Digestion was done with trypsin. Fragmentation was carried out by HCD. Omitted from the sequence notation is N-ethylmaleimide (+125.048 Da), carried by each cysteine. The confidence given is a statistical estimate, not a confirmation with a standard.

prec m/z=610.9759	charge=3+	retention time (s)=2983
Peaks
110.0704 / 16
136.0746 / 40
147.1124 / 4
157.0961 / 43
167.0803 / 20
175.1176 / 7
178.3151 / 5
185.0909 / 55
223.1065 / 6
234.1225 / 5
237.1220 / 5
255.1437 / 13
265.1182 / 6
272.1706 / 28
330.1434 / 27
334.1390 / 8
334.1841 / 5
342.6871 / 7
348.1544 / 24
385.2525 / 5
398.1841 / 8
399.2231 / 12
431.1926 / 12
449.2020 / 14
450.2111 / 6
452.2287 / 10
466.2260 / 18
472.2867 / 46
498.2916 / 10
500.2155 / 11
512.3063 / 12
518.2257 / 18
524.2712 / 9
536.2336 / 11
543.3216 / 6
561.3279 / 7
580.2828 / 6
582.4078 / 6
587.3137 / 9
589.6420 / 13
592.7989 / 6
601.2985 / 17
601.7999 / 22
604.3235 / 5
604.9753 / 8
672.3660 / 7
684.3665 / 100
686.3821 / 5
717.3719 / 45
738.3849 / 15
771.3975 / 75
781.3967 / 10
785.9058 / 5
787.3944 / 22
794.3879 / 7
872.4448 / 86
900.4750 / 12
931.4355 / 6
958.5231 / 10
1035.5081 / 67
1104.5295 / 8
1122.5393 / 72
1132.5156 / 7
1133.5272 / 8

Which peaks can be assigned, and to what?
- 175.12: y1+ +R
- 272.17: y2+ +P
- 543.32: y5+ +SIA
- 672.37: y6+ +E
- 787.39: y7+ +D
- 900.48: y8+ +L
- 604.32: y11++ +LGH
- 717.37: y13++ +PE
- 785.91: y14++ +H
- 524.27: y14+++
- 398.18: b3+ +M[Oxidation]LH
- 794.39: b7+
- 931.44: b8+ +H
- 466.23: b8++
- 580.28: b10++ +LD
- 255.14: y2-NH3+
- 334.18: b3-CH4SO+
- 589.64: parent-CH4SO+++
- 604.98: parent-H2O+++
- 110.07: imm H

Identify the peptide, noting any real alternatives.
M[Oxidation]LHPELGHLDESIAPR, probability 0.99